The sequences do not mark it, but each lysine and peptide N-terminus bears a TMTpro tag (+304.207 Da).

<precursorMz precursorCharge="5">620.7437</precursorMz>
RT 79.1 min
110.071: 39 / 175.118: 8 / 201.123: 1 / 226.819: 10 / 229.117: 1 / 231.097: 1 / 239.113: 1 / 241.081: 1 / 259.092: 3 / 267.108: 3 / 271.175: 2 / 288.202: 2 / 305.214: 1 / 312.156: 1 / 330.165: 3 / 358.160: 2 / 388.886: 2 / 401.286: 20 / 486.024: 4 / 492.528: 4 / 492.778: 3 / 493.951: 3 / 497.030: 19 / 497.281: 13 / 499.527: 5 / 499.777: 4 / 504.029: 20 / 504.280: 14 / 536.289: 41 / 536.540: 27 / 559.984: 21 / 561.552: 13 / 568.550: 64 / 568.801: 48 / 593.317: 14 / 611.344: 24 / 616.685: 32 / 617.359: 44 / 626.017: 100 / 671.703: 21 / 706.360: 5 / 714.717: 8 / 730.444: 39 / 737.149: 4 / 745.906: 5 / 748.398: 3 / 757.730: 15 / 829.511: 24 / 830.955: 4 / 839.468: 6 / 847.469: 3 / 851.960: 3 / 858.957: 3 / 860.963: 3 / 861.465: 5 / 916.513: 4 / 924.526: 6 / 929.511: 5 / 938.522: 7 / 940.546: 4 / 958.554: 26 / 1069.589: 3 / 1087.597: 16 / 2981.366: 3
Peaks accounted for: 175.12 = y1, 288.20 = y2, 401.29 = y3, 617.36 = y5, 730.44 = y6, 829.51 = y7, 958.55 = y8, 1087.60 = y9, 388.89 = b7^3, 839.47 = b12^2, 559.98 = b12^3, 938.52 = b14^2, 626.02 = b14^3, 671.70 = b15^3, 714.72 = b16^3, 757.73 = b17^3, 271.18 = y2-17, 940.55 = y8-18, 1069.59 = y9-18, 745.91 = b10-17^2, 830.96 = b12-17^2, 929.51 = b14-18^2, 201.12 = EV-28 internal, 229.12 = EV internal, 231.10 = EE-28 internal, 239.11 = TH internal, 241.08 = EE-18 internal, 259.09 = EE internal, 267.11 = HE internal, 312.16 = ITD-18 internal, 330.17 = ITD internal, 358.16 = EEV internal, 110.07 = immonium H, 305.21 = cleaved tag
Top hit: FVDRGERPFVLGPTHEEVITDLIR 90%
PTMs: only the fixed ones; Molecular formula: C134[13C]7H224N36[15N]2O40; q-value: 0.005; Precursor neutral mass: 3098.682 Da; Order not fixed by the main ion series: F1-R7, P8-G12, P13-T14, T20-D21

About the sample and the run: The protease here was trypsin. The peptides were measured on Orbitrap Fusion Lumos.